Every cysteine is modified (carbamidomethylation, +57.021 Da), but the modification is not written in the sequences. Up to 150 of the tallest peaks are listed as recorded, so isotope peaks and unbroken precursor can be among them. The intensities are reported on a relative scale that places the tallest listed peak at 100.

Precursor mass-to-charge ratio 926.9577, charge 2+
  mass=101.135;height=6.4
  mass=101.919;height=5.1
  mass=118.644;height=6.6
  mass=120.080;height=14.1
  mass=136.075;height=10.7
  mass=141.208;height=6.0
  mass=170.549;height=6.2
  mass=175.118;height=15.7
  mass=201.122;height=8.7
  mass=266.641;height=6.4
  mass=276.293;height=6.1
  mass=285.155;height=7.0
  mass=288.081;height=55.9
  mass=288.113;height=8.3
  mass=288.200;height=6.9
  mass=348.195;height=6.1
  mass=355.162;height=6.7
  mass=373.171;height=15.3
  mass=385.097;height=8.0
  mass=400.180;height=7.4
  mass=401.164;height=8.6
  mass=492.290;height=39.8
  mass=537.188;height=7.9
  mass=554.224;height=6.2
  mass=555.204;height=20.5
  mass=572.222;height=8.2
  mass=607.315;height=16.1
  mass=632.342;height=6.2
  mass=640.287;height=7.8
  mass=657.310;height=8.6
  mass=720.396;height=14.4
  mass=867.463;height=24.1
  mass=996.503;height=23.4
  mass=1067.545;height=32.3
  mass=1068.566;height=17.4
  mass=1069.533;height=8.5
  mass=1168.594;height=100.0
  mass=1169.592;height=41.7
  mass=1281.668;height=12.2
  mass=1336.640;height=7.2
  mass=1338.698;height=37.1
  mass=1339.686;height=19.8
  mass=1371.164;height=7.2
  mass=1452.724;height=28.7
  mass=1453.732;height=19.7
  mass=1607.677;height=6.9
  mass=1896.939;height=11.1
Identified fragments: 175.118 y1 +R | 288.200 y2 +L | 492.290 y4 +GF | 607.315 y5 +D | 720.396 y6 +I | 867.463 y7 +F | 996.503 y8 +E | 1067.545 y9 +A | 1168.594 y10 +T | 1281.668 y11 +I | 1338.698 y12 +G | 1452.724 y13 +N | 288.081 b3 +N(deam)GD | 401.164 b4 +I | 572.222 b6 +NG | 632.342 y11-H2O 2+ | 554.224 b6-H2O | 555.204 b6-NH3 | 373.171 a4 | 285.155 internal ING | 400.180 internal GDIN | 120.080 imm F | 1169.592 y10 13C | 1453.732 y13 13C
Candidate peptides:
  N(deam)GDINGITAEFIDGFLR | 95%
Calculated monoisotopic mass: 1851.9003 Da
Explained intensity: 74%
Cleavages seen: 13 of 16
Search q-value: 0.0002
Protein match: SHSP domain-containing protein (AXG93_4332s1130, A0A176W4U3)
Location: 273-289
Organism: Marchantia polymorpha
Residues the ladder does not order: N1-D3, G14-F15

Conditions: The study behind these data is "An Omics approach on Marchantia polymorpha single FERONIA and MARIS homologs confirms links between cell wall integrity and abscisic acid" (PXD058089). The sample is from Marchantia polymorpha. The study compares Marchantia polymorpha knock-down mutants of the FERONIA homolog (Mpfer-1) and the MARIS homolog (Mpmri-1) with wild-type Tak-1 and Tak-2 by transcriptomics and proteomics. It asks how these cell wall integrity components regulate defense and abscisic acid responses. Conditions of this sample: run type: fraction series; material: thallus with rhizoids; pooled conditions: Tak-1, Tak-2, Mpfer-1, Mpmri-1; extract: strong cation exchange fractionation; fraction: SCX fraction 6. The digestion used trypsin. Acquired on Q Exactive Plus with HCD.